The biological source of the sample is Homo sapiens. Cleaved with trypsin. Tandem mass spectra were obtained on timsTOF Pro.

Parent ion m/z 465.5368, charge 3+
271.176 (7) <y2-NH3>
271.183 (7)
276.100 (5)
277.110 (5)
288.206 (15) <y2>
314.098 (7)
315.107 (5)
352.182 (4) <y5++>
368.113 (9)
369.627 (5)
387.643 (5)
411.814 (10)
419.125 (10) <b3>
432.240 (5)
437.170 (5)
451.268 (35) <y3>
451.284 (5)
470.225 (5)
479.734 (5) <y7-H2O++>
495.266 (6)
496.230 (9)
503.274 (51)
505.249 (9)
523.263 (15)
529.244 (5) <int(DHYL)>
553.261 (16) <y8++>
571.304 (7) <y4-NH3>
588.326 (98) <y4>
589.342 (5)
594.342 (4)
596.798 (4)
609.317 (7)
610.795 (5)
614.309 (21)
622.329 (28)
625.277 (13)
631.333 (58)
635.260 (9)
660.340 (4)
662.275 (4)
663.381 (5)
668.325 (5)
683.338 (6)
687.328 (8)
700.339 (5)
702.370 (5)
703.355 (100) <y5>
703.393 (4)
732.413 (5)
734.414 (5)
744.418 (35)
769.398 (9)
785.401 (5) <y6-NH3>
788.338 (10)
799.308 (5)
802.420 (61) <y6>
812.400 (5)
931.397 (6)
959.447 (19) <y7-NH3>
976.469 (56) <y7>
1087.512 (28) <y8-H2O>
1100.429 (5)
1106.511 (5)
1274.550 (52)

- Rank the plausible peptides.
  C[+71.0371]DEC[+71.0371]VDHYLR
Est. probability: 0.99

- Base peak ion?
  The signal at m/z 703.355 is annotated y5: the last 5 residues (DHYLR), charge 1+.